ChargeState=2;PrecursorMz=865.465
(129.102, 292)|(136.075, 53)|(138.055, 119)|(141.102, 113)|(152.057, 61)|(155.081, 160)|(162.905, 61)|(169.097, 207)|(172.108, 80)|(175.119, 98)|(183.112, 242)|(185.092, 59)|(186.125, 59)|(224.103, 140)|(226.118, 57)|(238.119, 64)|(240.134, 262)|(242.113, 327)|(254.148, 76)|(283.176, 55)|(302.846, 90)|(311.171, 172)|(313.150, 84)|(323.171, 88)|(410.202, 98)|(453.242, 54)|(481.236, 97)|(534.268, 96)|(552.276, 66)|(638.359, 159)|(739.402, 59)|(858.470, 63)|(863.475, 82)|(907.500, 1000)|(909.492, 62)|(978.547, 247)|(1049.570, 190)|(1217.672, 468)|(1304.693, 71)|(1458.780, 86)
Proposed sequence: VTAPGSPAAAPATPTPAPR
Chance of being right: 99%
Alternative assignments: none
PTMs: none
Theoretical neutral mass: 1728.9159 Da
Bond coverage: 9 of 18
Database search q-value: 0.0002
Precursor neutral mass: 1728.915 Da
Order taken from the database: V1-G5, P7-A8, P11-A12, P14-A17
Ions assigned:
(129.102, 292) n/a|(136.075, 53) n/a|(138.055, 119) n/a|(141.102, 113) internal AP-28|(152.057, 61) n/a|(155.081, 160) internal PG|(162.905, 61) n/a|(169.097, 207) internal AP|(172.108, 80) n/a|(175.119, 98) y1|(183.112, 242) b2-18|(185.092, 59) internal SP|(186.125, 59) n/a|(224.103, 140) internal PGS-18|(226.118, 57) internal APG|(238.119, 64) n/a|(240.134, 262) internal PAA|(242.113, 327) internal PGS|(254.148, 76) b3-18|(283.176, 55) n/a|(302.846, 90) n/a|(311.171, 172) internal PAAA|(313.150, 84) internal APGS|(323.171, 88) n/a|(410.202, 98) internal PGSPA|(453.242, 54) n/a|(481.236, 97) n/a|(534.268, 96) n/a|(552.276, 66) n/a|(638.359, 159) y6|(739.402, 59) y7|(858.470, 63) n/a|(863.475, 82) n/a|(907.500, 1000) y9|(909.492, 62) n/a|(978.547, 247) y10|(1049.570, 190) y11|(1217.672, 468) y13|(1304.693, 71) y14|(1458.780, 86) b17

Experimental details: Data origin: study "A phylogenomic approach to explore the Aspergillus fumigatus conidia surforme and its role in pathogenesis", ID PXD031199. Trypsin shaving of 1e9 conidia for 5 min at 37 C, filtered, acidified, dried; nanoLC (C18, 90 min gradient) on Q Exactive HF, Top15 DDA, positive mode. Conditions of this sample: material: conidial surface peptides (trypsin shaving); medium: potato dextrose agar. The digesting enzyme was trypsin. The experiment used Q Exactive HF as its mass spectrometer.